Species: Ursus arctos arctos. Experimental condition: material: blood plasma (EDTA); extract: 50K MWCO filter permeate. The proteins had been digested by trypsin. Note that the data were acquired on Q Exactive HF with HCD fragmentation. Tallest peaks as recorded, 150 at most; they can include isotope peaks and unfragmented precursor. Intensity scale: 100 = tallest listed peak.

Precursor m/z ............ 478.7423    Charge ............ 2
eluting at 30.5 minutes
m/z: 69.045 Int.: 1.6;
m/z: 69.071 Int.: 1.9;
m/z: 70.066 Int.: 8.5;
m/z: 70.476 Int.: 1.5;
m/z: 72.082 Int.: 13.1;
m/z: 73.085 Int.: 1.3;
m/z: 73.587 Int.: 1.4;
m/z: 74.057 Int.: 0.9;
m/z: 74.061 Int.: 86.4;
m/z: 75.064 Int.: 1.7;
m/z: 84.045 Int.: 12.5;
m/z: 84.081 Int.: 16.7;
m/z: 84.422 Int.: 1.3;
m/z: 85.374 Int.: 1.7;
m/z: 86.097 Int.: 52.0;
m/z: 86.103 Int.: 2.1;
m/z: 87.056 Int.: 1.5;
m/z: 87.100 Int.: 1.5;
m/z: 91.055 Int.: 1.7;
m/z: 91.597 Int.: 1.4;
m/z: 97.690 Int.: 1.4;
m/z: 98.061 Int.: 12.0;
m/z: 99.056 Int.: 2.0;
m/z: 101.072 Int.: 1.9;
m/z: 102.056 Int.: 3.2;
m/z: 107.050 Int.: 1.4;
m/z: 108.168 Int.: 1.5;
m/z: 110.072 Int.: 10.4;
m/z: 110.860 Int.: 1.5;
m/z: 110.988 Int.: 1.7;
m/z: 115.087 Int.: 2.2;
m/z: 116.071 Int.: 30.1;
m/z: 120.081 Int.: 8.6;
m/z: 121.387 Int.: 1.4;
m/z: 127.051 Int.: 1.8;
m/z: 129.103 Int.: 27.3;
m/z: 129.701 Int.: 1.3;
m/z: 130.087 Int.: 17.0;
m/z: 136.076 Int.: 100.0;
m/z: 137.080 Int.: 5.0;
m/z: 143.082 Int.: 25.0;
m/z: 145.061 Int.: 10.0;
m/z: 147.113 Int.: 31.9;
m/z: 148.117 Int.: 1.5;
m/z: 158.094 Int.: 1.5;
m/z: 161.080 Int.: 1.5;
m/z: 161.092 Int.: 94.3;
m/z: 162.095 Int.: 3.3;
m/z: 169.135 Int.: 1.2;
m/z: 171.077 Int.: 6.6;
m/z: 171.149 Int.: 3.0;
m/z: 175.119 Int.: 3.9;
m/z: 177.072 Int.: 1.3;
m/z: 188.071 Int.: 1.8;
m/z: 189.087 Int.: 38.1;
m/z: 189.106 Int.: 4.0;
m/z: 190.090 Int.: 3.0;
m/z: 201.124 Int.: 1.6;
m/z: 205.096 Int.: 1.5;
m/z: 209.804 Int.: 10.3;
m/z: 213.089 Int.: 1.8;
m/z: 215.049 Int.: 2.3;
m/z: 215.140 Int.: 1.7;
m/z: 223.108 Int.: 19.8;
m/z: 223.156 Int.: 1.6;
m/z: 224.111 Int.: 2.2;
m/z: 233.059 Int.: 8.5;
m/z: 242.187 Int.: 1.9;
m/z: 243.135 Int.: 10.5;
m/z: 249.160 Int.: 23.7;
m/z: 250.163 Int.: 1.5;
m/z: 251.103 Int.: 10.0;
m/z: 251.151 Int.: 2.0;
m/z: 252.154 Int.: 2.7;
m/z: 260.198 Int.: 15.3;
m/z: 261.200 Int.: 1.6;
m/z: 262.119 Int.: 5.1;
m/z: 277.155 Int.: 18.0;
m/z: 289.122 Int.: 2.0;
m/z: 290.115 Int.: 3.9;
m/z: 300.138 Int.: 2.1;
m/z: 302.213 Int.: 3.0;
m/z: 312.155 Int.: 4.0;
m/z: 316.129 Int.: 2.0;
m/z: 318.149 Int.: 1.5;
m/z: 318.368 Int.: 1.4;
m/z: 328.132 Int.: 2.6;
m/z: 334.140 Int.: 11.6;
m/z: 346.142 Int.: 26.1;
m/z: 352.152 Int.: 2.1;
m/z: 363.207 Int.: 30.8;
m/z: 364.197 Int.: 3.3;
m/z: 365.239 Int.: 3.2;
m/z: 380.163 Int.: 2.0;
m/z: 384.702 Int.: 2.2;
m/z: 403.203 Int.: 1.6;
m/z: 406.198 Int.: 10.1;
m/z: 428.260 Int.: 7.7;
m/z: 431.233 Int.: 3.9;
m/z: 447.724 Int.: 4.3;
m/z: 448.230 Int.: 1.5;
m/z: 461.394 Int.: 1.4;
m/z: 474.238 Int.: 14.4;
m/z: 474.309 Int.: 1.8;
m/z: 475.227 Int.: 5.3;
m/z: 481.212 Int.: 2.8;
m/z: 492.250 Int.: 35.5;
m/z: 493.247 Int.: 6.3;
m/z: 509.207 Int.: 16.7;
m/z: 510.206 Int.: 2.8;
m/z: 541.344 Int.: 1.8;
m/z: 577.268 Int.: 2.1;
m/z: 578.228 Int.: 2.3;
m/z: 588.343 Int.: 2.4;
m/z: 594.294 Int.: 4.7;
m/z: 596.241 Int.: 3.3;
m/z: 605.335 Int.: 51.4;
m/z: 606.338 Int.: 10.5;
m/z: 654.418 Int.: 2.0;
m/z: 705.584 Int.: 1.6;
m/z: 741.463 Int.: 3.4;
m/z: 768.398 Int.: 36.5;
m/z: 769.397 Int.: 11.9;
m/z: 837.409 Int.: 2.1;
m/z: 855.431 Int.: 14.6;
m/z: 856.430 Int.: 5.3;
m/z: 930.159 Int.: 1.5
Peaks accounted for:
m/z 136.076: immonium Y
m/z 161.092: a_2
m/z 74.061: a_1
m/z 86.097: immonium L/I
m/z 605.335: y_5
m/z 189.087: b_2
m/z 768.398: y_6
m/z 492.250: y_4
m/z 147.113: y_1
m/z 363.207: y_3
m/z 129.103: y_1-H2O
m/z 346.142: LEC internal
m/z 249.160: YL-CO internal
m/z 223.108: SY-CO internal
m/z 277.155: YL internal
m/z 130.087: y_1-NH3
m/z 84.081: immonium K-NH3
m/z 509.207: YLEC internal
m/z 260.198: y_2
m/z 855.431: y_7
m/z 474.238: y_4-H2O
m/z 84.045: immonium E-H2O
m/z 769.397: y_6 M+1
m/z 334.140: b_3-H2O
m/z 606.338: y_5 M+1
m/z 243.135: LE internal
m/z 406.198: YLE internal
m/z 251.103: SY internal
m/z 233.059: EC internal
m/z 171.077: b_2-H2O
m/z 475.227: y_4-NH3
m/z 856.430: y_7 M+1
m/z 137.080: immonium Y M+1
m/z 162.095: a_2 M+1
m/z 102.056: immonium E
m/z 190.090: b_2 M+1
m/z 510.206: YLEC internal M+1
m/z 328.132: LEC-H2O internal
m/z 215.049: EC-H2O internal
m/z 224.111: SY-CO internal M+1
m/z 384.702: y_6²⁺
m/z 352.152: b_3
m/z 242.187: y_2-H2O
m/z 215.140: LE-CO internal
m/z 75.064: a_1 M+1
m/z 261.200: y_2 M+1
m/z 148.117: y_1 M+1
m/z 250.163: YL-CO internal M+1
m/z 87.100: immonium L/I M+1
Top hit: TSYLECIK
P(correct): 99%
Modified residues: none; Calculated monoisotopic mass: 955.4685 Da; Mass error: +1.6 ppm; Matched intensity: 76%; Cleavages seen: 7 of 7; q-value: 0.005; Observed mass: 955.470 Da; Order taken from the database: none